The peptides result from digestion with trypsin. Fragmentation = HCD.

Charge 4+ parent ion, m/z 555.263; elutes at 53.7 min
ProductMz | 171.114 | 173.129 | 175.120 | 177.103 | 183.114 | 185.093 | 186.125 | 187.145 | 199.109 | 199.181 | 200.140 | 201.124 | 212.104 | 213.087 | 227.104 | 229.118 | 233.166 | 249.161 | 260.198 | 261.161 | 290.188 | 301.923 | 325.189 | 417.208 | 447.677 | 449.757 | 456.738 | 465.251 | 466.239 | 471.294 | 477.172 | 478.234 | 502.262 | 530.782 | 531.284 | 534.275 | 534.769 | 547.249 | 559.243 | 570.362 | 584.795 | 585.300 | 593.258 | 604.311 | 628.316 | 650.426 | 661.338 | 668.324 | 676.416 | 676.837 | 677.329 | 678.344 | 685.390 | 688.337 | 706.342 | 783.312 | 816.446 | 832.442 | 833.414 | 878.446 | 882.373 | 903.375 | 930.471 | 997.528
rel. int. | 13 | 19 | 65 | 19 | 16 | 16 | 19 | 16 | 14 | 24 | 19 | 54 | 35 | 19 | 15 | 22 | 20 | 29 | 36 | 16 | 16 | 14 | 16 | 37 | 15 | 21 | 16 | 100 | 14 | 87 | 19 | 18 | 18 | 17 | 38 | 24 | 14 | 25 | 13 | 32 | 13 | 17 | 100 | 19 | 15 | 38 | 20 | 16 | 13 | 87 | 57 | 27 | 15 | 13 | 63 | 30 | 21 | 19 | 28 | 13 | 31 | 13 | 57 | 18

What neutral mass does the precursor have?
Mass (neutral) 2217.023 Da, computed as (m/z − 1.00728) × 4.

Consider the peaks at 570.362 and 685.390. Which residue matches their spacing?
The separation is 115.028, consistent with aspartate (D) at residue mass 115.027.

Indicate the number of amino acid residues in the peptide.
Residues: 18.

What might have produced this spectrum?
[Carbamidomethyl]-KYEDIC[Carbamidomethyl]PSTHNMDVPNIK - 0.85

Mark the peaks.
b1 186.13, y2 260.20, int PNI 325.19, y8-H2O²⁺ 456.74, y4 471.29, b3 478.23, y9²⁺ 534.28, y5 570.36, y10²⁺ 584.80, y10²⁺ 13C 585.30, b4 593.26, y11²⁺ 628.32, y12-NH3²⁺ 668.32, y12²⁺ 676.84, a5 678.34, y6 685.39, b5-H2O 688.34, b5 706.34, y8 930.47

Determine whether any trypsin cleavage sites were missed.
Total missed: 1 (after K1).

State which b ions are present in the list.
b1, b3, b4 and b5.